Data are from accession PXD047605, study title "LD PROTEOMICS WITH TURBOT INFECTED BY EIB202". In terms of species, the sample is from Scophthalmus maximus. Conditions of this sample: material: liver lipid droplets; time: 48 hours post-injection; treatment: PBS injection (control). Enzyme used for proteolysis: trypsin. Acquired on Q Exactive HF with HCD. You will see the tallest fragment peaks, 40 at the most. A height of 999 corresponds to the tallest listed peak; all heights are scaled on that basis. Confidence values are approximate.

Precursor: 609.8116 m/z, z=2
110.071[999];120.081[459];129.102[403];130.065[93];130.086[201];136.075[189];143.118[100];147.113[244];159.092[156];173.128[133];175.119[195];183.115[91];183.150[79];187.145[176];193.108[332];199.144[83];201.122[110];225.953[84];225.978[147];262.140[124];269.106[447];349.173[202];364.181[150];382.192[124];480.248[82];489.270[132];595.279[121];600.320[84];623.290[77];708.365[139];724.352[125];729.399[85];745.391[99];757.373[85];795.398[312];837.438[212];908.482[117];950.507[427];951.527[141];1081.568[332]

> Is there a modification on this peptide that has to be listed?
No modifications to list.

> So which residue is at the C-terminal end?
K, that is, lysine.

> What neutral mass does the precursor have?
Multiplying (m/z − 1.00728) by 2 gives a neutral mass of 1217.609 Da.

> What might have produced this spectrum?
HMLIDFLSDK
Certainty: 99%

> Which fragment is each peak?
110.071: Imm-H; 120.081: Imm-F; 129.102: y1-H2O; 130.086: y1-NH3; 147.113: y1; 173.128: int(LS-CO); 183.115: int(LS-H2O); 201.122: int(LS); 262.140: y2; 269.106: b2; 349.173: y3; 364.181: b3-H2O; 382.192: b3; 489.270: int(LIDF); 724.352: y6; 757.373: b6; 837.438: y7; 1081.568: y9